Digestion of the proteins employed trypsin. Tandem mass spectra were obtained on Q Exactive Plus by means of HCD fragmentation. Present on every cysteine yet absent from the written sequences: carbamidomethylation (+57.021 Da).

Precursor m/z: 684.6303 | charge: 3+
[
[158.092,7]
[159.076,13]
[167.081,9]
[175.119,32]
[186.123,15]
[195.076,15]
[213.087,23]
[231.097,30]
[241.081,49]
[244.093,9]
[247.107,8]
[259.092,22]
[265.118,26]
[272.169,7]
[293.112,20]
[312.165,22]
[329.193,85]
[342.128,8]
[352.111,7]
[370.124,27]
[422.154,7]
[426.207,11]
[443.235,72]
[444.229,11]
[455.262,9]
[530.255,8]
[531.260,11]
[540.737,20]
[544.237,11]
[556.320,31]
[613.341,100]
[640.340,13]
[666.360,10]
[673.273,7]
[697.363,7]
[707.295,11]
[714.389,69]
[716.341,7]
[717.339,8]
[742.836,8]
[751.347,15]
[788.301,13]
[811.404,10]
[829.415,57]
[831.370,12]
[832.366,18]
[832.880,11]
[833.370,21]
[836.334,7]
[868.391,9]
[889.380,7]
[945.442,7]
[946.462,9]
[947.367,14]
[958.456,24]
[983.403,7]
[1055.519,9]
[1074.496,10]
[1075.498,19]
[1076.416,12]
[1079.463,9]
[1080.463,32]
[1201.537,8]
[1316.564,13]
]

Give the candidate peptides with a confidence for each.
EEEYGKDNEEDTGLNPGR - 99%

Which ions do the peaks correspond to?
158.092 y_1-17
159.076 internal TG
175.119 y_1
186.123 internal GK
231.097 a_2
241.081 b_2-18
244.093 internal NE
259.092 b_2
265.118 internal EY-28
293.112 internal EY
312.165 y_3-17
329.193 y_3
370.124 b_3-18
422.154 internal EEY
426.207 y_4-17
443.235 y_4
556.320 y_5
613.341 y_6
697.363 y_7-17
714.389 y_7
742.836 y_14-17^2
751.347 y_14^2
811.404 y_8-18
829.415 y_8
832.880 y_15^2
947.367 b_8-18
958.456 y_9
1076.416 b_9-18
1201.537 y_11
1316.564 y_12

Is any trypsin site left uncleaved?
Uncut after K6; total 1.

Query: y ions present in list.
y1, y3, y4, y5, y6, y7, y8, y9, y11, y12, y14 and y15.

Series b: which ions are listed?
b2.